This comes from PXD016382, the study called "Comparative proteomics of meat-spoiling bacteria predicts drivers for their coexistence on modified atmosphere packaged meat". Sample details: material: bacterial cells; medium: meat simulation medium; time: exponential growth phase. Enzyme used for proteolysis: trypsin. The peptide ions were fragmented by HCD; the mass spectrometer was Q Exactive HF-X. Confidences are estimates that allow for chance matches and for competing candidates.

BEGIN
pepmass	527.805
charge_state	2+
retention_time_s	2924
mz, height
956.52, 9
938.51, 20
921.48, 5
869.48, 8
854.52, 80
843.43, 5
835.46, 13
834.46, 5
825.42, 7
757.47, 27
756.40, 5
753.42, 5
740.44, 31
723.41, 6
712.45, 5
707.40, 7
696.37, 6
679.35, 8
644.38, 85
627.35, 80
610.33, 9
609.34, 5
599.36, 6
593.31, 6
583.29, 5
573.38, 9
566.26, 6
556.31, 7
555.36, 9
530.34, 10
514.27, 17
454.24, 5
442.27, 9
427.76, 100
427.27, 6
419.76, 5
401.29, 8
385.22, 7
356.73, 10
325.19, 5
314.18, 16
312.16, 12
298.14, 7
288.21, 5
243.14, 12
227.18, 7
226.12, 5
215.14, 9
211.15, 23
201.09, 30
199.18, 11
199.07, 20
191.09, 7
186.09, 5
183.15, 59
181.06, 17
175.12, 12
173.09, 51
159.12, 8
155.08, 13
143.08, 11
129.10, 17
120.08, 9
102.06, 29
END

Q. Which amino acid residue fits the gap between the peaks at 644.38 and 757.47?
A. The match is leucine or isoleucine (L/I): gap 113.09, residue mass 113.08.

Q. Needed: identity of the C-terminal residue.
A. Arginine, i.e. R.

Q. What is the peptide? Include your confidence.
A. AEPINELLR [0.99]

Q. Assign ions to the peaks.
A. immonium E = 102.06, a2 = 173.09, y1 = 175.12, int(PI-CO) = 183.15, int(LL-CO) = 199.18, b2 = 201.09, int(PI) = 211.15, int(EL-CO) = 215.14, int(LL) = 227.18, int(EL) = 243.14, y2 = 288.21, b3 = 298.14, y5-NH3 2+ = 314.18, int(PIN) = 325.19, y3 = 401.29, y7 2+ = 427.76, int(EPIN) = 454.24, y4 = 530.34, y5-NH3 = 627.35, y5 = 644.38, y6-NH3 = 740.44, y6 = 757.47, y7 = 854.52